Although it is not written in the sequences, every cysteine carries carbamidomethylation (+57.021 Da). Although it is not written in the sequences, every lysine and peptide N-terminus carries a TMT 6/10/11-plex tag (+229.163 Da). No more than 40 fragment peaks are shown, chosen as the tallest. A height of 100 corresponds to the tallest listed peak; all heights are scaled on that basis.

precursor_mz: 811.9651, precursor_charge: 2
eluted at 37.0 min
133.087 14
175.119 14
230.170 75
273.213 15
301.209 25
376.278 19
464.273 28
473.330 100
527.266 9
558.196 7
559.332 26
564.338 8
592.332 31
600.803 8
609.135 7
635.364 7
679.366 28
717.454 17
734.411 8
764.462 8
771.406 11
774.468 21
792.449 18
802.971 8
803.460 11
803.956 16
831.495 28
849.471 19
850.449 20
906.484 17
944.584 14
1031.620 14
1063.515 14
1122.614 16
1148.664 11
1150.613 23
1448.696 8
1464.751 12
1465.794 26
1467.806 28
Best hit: AYQSLGGPFPK
Reliability: 99%
Not ruled out: none in contention
Calculated monoisotopic mass: 1621.9234 Da; Precursor error: -4.8 ppm; Bonds covered: 9 of 10; From protein: Neurosecretory protein VGF (Vgf, Q0VGU4); Residues the ladder does not order: P8-F9
Matched peaks:
230.17: intact tag
273.21: a_1
301.21: b_1
376.28: y_1
464.27: b_2
473.33: y_2
564.34: a_3
592.33: b_3
679.37: b_4
717.45: y_4
774.47: y_5
792.45: b_5
802.97: prec-H2O++
803.46: prec-NH3++
803.96: prec-NH3++ iso1
831.50: y_6
849.47: b_6
906.48: b_7
944.58: y_7
1031.62: y_8
1122.61: a_9
1150.61: b_9

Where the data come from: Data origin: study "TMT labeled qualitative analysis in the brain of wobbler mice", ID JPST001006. The sample was taken from Mus musculus. Recorded for this sample: material: brain; tmt mix: wobbler and wild type; fraction: 5. Protein cleavage by trypsin. The instrument was Q Exactive.